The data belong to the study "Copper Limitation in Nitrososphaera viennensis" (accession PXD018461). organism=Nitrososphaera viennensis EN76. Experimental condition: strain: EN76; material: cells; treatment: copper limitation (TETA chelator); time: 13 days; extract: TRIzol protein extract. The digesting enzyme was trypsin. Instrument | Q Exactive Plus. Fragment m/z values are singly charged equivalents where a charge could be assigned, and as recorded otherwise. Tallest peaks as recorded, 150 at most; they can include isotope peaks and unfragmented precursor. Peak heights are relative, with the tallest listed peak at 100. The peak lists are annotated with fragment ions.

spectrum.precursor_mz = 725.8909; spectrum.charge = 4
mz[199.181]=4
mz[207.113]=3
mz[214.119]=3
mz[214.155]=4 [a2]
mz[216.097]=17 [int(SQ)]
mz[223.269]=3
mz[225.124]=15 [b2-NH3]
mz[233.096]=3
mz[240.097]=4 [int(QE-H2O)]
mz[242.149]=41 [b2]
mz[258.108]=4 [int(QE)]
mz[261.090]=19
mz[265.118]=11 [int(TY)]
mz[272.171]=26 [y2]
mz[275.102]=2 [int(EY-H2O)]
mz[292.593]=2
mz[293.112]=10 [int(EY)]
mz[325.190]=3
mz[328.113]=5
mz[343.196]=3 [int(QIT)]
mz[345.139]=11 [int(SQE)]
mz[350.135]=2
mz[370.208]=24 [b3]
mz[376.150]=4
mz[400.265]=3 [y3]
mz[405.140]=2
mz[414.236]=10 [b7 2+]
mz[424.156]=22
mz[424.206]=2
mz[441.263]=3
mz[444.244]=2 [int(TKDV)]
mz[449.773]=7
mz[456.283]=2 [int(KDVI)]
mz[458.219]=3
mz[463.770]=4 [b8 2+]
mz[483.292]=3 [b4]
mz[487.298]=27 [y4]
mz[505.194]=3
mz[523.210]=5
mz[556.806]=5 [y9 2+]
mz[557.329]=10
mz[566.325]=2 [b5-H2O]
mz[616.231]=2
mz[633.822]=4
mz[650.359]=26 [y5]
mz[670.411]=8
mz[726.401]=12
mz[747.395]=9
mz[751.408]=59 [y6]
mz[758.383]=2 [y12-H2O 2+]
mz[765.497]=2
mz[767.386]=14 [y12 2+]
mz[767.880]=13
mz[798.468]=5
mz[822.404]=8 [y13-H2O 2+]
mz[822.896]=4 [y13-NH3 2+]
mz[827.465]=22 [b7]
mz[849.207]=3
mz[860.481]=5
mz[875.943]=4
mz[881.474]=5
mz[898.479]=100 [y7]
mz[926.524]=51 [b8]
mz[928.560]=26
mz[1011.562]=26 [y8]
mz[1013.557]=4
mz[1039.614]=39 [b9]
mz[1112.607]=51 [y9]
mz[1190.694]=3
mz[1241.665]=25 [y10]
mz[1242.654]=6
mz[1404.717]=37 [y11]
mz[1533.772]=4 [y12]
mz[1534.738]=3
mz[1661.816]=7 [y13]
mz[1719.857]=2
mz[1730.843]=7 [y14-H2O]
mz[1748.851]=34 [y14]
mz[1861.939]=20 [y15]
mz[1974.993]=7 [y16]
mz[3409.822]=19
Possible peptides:
- IQQITKDVILSQEYETIFTYSKPR, 99%
Modified residues: none
Molecular formula: C132H210N32O41
Cleavages seen: 19 of 23
Protein: PRC-barrel domain-containing protein (NVIE_018990, A0A060HKY9)
Position in protein: 89-112
Observed mass: 2899.534 Da